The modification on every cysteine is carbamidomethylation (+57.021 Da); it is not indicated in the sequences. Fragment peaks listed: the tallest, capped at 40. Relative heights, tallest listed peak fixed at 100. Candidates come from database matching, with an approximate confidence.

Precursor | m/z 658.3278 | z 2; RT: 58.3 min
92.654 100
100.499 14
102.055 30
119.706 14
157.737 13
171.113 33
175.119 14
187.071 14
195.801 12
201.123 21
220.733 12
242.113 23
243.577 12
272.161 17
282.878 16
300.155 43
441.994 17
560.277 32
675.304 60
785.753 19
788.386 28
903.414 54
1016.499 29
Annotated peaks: 175.119 -> y1 +R | 560.277 -> y4 +EQQ | 675.304 -> y5 +D | 788.386 -> y6 +L | 903.414 -> y7 +D | 1016.499 -> y8 +L | 171.113 -> b2 +LG | 300.155 -> b3 +E | 272.161 -> a3 | 187.071 -> internal GE | 102.055 -> Imm-E
Candidates:
* LGELDLDEQQR | 0.99
Modifications: none; Chemical formula: C54H90N16O22; Explained intensity: 57%; Bonds covered: 7 of 10; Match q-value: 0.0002; Protein: Dual specificity mitogen-activated protein kinase kinase 2 (MAP2K2, A0A671WQD6); Protein's organism: Sparus aurata; Measured neutral mass: 1314.641 Da

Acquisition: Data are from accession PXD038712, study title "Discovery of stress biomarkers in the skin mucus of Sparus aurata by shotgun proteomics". Material from Sparus aurata was analysed. Sample details: material: skin mucus; treatment: hypoxia. enzyme=trypsin. Acquisition was done on Q Exactive.